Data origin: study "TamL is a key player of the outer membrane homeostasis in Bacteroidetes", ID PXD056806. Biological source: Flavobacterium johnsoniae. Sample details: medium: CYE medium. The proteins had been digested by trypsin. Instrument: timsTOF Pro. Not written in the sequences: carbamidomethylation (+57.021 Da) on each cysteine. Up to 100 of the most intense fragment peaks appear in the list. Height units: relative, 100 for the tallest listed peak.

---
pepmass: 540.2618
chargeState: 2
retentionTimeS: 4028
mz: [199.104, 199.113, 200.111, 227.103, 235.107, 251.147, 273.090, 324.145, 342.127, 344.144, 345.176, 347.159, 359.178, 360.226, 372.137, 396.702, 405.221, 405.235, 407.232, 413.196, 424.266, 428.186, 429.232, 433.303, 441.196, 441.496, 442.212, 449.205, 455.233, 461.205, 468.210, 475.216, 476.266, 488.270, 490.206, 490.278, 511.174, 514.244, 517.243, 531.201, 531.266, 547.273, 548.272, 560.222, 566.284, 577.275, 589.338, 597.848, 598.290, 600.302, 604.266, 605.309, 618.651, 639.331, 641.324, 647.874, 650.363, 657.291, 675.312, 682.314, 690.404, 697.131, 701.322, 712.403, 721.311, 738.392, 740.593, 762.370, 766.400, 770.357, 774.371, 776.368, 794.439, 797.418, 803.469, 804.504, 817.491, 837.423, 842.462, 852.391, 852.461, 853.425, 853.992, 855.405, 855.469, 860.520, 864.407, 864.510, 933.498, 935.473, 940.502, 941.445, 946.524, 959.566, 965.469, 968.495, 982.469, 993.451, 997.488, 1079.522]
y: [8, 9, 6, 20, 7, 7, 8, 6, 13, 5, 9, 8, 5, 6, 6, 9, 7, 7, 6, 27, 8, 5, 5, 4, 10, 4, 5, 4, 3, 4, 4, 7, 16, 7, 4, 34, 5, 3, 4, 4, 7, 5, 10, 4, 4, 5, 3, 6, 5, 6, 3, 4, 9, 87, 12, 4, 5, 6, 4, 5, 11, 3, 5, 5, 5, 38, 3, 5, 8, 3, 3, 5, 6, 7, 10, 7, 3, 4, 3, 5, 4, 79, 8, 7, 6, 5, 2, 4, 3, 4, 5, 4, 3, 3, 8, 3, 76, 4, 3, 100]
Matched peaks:
  405.22 y3+
  476.27 y4+
  639.33 y5+
  738.39 y6+
  853.43 y7+
  982.47 y8+
  227.10 b2+
  342.13 b3+
  441.20 b4+
  604.27 b5+
  774.37 b7+
  657.29 b6-H2O+
  199.10 a2+
  531.27 parent-H2O++
  1079.52 parent+
  344.14 int(EDV)
  449.21 int(DVYA)
Proposed peptide: PEDVYAVMR 0.99
Modified residues: none; Precursor error: -2.5 ppm; Intensity explained: 49%; Bond coverage: 7 of 8; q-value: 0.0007; Termini: one end was not made by the enzyme; Residues whose order the peaks leave open: M8-R9